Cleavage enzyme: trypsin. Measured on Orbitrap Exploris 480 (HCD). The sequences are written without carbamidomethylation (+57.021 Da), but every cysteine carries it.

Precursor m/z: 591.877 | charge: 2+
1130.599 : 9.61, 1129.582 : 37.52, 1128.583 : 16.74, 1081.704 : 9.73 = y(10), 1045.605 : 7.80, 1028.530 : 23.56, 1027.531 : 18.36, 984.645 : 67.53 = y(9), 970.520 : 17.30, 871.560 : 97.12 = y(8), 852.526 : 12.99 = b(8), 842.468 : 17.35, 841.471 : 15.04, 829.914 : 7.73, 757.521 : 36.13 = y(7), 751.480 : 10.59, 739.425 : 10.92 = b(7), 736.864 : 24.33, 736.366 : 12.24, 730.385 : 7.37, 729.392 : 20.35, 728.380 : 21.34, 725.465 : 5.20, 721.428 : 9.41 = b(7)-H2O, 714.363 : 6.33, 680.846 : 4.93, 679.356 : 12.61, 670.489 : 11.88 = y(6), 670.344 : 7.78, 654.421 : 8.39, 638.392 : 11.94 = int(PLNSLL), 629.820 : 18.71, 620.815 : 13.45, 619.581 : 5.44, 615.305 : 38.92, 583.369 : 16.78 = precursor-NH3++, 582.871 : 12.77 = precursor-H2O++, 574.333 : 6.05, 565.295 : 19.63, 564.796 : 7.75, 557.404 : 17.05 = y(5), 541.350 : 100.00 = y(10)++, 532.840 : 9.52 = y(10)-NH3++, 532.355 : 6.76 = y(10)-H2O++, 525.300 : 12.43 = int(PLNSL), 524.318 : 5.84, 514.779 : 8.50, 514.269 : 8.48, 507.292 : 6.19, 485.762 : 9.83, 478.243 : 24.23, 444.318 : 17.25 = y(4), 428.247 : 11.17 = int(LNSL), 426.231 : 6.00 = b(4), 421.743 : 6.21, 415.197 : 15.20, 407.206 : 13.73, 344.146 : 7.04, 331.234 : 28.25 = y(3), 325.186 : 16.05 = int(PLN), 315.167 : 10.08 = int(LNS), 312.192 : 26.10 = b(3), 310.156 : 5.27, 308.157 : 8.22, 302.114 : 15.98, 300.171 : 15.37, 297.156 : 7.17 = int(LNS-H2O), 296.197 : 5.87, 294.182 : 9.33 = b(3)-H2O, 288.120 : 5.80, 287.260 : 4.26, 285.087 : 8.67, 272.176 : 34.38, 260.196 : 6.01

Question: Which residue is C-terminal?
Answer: Lysine, symbol K.

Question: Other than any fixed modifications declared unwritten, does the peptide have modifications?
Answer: Nope.

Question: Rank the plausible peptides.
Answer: TPLNSLLILAK
Confidence: 99%
Further peaks fit a co-eluting peptide: IWDVETGELLHAMTR, charge 3, m/z 590.97; its peaks: 300.171 (b(2)), 407.206 (y(3)), 415.197 (b(3)), 478.243 (y(4)), 514.269 (b(4)), 615.305 (y(5)), 841.471 (y(7)), 970.520 (y(8)), 1027.531 (y(9)), 1128.583 (y(10))